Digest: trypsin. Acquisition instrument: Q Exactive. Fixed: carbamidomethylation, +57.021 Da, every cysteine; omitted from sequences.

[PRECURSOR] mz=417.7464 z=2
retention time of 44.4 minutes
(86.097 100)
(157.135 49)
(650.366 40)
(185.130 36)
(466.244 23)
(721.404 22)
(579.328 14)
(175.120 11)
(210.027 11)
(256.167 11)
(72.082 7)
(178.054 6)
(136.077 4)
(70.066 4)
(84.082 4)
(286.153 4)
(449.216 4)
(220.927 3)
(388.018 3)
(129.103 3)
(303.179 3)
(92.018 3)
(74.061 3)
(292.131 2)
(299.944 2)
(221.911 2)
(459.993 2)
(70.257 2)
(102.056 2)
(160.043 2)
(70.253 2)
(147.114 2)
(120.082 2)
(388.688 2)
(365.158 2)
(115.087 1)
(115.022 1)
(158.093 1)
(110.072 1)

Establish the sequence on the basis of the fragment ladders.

Neutral precursor mass: 833.478 Da, from m/z 417.7464 at charge 2+.

y ions read from the C-terminal end; the starting point is water plus a proton (19.018):
y1 175.120: +156.102 = R
y2 303.179: +128.059 = Q
y3 466.244: +163.065 = Y
y4 579.328: +113.084 = L/I
y5 650.366: +71.038 = A
y6 721.404: +71.038 = A
Difference between MH+ and the last y ion: 113.08 = L/I

b series | from N-terminus | start H+ (1.007):
b2 185.130: +184.123 = a gap that fits A + L/I (order open)
b3 256.167: +71.037 = A

Sequence matched: LAAIYQR (theoretical mass 833.476 Da). These steps cannot tell L from I.

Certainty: 90%
Could also be: LAALYQR (10%)
Peak identities (top candidate): immonium L/I (86.10), immonium Y (136.08), a2 (157.14), y1-NH3 (158.09), y1 (175.12), b2 (185.13), b3 (256.17), y2-NH3 (286.15), int. YQ (292.13), y2 (303.18), y3-NH3 (449.22), y3 (466.24), y4 (579.33), y5 (650.37), y6 (721.40)